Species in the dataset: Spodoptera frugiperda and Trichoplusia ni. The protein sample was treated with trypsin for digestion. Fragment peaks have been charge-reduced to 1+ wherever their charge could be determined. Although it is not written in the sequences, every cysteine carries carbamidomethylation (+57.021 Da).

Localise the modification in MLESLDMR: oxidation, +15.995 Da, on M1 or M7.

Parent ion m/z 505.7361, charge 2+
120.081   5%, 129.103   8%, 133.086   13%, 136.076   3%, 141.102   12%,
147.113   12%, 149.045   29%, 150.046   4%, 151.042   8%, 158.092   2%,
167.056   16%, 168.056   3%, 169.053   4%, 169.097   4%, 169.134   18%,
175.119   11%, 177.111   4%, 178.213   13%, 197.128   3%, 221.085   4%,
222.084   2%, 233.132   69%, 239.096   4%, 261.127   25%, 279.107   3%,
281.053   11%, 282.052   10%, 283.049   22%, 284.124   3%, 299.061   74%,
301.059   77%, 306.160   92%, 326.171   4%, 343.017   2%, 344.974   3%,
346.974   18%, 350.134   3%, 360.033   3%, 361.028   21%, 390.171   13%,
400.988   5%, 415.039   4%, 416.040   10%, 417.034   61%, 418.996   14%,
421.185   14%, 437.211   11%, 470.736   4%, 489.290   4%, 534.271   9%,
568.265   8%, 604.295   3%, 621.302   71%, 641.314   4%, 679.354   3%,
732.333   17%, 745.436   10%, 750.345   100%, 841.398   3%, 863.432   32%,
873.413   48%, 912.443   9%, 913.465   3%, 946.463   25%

For y2 at 306.160, y5 at 621.302 and y6 at 750.345, M1 gives a match and placement on M7 gives none. The modified site is M1, giving M(+15.99)LESLDMR.

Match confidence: almost certain, 99%
Peak annotations: [(175.119, "y1"), (306.160, "y2"), (421.185, "y3"), (534.271, "y4"), (621.302, "y5"), (750.345, "y6"), (863.432, "y7"), (261.127, "b2"), (390.171, "b3"), (158.092, "y1-NH3"), (732.333, "y6-H2O"), (197.128, "b2-CH4SO"), (326.171, "b3-CH4SO"), (641.314, "b6-CH4SO"), (233.132, "a2")]